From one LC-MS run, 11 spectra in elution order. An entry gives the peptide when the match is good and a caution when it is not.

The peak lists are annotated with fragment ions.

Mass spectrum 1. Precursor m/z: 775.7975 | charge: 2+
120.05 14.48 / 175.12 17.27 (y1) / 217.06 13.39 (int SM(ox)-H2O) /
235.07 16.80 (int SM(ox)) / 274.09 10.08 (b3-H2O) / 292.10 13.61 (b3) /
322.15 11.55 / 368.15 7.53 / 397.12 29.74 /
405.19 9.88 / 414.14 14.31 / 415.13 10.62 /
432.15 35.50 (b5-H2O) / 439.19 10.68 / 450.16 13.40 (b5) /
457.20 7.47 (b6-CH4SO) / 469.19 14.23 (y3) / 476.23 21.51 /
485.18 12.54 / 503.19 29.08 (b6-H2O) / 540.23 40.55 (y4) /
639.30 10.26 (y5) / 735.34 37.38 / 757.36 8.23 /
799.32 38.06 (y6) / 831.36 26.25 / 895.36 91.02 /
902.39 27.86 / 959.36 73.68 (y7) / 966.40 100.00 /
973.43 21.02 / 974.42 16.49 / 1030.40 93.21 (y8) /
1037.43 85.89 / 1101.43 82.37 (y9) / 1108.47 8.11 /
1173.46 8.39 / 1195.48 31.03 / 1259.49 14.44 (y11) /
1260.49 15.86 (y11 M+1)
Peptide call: GSM(ox)SAAAC(cam)C(cam)VAMM(diox)R [55%]; GSM(ox)SAAAC(cam)C(cam)VAM(diox)MR [35%]
The peaks do not settle the modification site.

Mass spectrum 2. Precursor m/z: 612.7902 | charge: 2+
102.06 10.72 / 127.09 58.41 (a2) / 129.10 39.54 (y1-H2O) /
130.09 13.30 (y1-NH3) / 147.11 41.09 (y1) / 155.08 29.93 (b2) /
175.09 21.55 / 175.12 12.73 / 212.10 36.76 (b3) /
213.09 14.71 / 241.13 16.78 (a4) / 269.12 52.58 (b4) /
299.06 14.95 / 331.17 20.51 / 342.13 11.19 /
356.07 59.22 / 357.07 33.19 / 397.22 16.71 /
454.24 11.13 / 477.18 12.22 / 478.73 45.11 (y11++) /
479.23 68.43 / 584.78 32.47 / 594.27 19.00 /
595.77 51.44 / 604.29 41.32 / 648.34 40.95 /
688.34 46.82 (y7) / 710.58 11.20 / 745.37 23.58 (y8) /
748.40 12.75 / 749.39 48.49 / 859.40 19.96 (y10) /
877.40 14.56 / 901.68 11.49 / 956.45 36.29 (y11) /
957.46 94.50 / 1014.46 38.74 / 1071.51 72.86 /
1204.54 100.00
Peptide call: GPGGPGGGP(ox)GGGAWK [45%]; GPGGPGGGPGGGAW(ox)K [25%]
The peaks do not settle the modification site.

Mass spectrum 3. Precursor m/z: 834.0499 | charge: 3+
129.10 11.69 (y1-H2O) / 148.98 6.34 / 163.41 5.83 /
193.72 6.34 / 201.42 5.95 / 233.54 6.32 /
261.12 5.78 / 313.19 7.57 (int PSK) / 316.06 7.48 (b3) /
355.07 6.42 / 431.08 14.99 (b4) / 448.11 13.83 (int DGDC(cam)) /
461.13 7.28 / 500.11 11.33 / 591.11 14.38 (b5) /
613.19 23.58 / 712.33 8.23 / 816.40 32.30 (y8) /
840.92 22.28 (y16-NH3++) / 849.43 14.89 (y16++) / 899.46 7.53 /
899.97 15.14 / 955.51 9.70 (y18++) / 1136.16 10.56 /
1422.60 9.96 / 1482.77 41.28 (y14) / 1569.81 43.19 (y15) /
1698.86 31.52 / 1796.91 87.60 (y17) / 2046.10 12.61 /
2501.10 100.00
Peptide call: C(pyrocam)DGDC(cam)IVQSPSKPEKPTTPGSEK [40%]

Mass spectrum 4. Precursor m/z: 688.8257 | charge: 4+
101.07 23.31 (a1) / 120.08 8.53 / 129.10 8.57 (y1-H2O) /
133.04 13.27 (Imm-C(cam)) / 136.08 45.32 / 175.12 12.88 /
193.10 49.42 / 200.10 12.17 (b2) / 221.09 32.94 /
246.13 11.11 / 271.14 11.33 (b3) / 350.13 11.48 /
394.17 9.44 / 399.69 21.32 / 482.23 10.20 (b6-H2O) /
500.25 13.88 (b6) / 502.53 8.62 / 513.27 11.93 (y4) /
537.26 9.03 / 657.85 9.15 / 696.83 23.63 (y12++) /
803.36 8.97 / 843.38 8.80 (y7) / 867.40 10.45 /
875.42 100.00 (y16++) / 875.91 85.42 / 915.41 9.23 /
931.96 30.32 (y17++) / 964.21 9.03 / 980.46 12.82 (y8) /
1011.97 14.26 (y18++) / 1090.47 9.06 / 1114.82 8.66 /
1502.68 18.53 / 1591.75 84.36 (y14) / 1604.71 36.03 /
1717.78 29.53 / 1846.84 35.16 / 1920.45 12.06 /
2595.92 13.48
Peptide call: QAASAATQC(cam)ISAAQNAVQHSQDHQTK picked at isotope +1 [85%]
Elemental formula: C110H179N39O42S | Share of listed intensity explained: 42%

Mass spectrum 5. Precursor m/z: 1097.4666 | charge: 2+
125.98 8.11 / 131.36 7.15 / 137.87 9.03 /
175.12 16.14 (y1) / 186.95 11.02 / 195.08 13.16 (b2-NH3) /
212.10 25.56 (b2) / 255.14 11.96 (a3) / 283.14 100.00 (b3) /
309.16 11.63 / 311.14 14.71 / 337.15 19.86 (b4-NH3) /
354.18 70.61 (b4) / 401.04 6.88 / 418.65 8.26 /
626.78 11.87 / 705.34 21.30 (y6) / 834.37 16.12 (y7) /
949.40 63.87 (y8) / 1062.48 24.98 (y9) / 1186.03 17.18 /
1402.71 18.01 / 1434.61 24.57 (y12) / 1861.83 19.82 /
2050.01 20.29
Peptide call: (+26)-QGAAYNENEELDEGMENVR [90%]
Share of listed intensity explained: 71%

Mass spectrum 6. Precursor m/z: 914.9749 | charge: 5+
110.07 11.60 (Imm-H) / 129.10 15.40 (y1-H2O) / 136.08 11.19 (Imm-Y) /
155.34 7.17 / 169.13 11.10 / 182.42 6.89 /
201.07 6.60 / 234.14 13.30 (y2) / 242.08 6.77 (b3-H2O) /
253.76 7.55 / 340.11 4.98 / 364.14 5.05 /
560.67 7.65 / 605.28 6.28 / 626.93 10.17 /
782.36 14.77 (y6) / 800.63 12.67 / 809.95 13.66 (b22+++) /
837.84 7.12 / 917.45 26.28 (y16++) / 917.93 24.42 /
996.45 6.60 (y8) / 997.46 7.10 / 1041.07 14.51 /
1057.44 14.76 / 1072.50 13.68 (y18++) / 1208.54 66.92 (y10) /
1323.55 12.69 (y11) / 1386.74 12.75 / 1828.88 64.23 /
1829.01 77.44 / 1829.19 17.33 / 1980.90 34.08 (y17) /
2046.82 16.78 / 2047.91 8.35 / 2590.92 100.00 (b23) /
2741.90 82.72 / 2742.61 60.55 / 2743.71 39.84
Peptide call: SN(deam)GGC(cam)GC(cam)QDDEDEDRHDALTGHYFPVADKDPDDVYQQESK [55%]

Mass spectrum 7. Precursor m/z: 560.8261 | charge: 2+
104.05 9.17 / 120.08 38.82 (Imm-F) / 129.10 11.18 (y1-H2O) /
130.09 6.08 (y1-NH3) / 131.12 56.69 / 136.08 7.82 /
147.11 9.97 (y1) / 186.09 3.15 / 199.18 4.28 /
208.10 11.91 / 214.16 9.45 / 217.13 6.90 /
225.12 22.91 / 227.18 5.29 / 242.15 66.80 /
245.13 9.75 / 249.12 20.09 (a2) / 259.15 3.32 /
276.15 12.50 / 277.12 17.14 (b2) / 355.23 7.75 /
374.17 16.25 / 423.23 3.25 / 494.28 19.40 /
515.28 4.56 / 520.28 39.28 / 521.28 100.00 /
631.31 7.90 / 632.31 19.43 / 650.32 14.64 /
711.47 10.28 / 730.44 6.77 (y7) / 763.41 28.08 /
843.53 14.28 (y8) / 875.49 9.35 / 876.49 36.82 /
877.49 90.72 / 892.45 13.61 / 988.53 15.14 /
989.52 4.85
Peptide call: FELTAQLLGK picked at isotope +1 [65%]

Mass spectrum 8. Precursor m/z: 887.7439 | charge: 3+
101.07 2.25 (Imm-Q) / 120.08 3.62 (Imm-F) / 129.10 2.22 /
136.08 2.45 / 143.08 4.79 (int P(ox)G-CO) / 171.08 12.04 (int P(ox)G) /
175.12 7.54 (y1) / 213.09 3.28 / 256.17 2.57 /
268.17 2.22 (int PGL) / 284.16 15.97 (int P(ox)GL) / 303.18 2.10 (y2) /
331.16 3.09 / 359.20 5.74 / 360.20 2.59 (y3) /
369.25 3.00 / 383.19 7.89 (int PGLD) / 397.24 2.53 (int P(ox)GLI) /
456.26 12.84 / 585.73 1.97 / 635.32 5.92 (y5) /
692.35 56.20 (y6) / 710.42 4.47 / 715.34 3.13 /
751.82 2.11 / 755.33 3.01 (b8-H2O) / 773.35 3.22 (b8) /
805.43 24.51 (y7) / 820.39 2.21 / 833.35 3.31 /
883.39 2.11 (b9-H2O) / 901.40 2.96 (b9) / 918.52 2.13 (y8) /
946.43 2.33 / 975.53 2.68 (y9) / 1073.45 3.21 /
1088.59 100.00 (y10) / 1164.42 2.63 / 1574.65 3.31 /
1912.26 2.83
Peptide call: GEPGLDGFQGEEGDGGAP(ox)GLIGFQGQR [40%]

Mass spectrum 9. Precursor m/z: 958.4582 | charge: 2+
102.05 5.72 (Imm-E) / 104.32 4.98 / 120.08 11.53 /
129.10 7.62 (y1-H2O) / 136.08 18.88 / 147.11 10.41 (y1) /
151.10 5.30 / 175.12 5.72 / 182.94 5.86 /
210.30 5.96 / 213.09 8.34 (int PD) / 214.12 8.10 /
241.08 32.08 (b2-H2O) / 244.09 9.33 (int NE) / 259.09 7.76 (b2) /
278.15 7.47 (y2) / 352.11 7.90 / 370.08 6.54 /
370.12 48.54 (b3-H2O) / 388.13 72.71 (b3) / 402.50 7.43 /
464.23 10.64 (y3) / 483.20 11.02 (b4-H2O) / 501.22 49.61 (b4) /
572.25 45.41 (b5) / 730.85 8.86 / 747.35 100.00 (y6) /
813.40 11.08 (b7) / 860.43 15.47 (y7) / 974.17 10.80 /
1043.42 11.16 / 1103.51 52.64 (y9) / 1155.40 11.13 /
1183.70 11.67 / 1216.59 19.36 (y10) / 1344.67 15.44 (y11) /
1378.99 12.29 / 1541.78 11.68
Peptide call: (ac)-DTELAQINELPDAWMK [85%]
Elemental formula: C84H130N20O29S | Share of listed intensity explained: 77%

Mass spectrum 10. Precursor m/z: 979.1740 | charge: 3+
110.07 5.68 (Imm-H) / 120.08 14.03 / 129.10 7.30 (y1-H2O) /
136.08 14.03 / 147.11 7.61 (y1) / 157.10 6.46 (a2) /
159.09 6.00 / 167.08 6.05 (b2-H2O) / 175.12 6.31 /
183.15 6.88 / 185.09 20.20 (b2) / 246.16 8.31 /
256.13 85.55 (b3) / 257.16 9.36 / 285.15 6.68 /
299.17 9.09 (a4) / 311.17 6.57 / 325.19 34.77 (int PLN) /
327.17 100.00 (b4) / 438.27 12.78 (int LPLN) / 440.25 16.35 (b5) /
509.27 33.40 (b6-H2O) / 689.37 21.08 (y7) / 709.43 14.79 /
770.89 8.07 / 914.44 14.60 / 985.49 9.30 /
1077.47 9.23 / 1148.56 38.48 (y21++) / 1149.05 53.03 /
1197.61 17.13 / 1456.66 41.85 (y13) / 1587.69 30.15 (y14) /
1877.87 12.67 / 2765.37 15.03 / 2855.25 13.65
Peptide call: (ac)-AAAALSLPLNITAVMPLC(cam)EHMPSGMAVK [40%]

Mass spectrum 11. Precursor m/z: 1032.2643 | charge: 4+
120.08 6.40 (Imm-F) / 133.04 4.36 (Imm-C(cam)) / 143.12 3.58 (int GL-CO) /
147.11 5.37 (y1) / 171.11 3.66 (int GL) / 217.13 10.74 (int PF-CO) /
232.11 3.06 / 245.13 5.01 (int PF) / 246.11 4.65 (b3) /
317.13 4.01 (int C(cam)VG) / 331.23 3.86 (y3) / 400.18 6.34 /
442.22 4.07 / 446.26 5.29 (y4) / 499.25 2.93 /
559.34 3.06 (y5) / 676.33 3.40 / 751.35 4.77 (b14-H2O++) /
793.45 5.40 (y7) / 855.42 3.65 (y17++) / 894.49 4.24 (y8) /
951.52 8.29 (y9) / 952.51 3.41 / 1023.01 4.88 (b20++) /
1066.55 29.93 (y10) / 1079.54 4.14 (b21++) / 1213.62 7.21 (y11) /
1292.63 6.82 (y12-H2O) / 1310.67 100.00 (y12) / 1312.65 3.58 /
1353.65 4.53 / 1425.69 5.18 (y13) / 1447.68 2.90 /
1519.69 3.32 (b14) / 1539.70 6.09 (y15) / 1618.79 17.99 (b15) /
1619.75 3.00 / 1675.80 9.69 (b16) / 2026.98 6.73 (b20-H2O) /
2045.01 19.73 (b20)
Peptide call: SGTLTYESVHQTTNVGLGQALC(cam)VGLGGDPFN(deam)GTSFIDALK [90%]
Elemental formula: C180H281N47O62S | Share of listed intensity explained: 89%

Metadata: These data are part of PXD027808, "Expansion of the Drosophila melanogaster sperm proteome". The sample derives from Drosophila melanogaster. Sample conditions: strain: w1118; material: sperm from seminal vesicles; time: 7 days old; medium: cornmeal medium. The protease here was trypsin. Run on Q Exactive.